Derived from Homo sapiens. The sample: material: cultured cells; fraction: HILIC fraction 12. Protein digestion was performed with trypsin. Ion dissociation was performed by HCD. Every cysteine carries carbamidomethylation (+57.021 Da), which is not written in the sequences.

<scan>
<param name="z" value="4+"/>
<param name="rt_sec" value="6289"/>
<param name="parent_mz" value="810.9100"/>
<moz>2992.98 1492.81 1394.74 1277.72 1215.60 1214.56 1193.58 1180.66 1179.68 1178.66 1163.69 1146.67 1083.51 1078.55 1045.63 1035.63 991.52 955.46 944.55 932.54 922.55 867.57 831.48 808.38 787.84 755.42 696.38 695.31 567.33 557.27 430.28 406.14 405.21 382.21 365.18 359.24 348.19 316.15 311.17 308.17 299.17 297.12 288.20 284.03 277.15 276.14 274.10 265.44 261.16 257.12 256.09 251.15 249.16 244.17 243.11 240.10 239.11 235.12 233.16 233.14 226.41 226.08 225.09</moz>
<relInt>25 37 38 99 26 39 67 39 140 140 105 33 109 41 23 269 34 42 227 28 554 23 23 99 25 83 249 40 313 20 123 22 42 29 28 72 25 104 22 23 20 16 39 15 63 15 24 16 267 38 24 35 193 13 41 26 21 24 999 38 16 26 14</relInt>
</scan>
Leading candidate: FLSDANGLHLFQMGTDSQNQILLEHAALR selected as M+1, probability 0.65; alternatively FLSDANGLHLFQ[Deamidated]MGTDSQNQILLEHAALR, probability 0.20
Measured neutral mass: 3239.611 Da (M+1 peak)
Fragment assignments (best match): 288.20: y2, 359.24: y3, 430.28: y4, 567.33: y5, 696.38: y6, 922.55: y8, 1035.63: y9, 1163.69: y10, 1277.72: y11, 1492.81: y13, 261.16: b2, 348.19: b3, 955.46: b9, 1215.60: b11, 1146.67: y10-NH3, 808.38: b15-NH3^2, 233.16: a2, 243.11: internal-QN, 251.15: internal-LH, 256.09: internal-SDA-H2O, 274.10: internal-SDA, 276.14: internal-FQ, 308.17: internal-GLH, 316.15: internal-LSD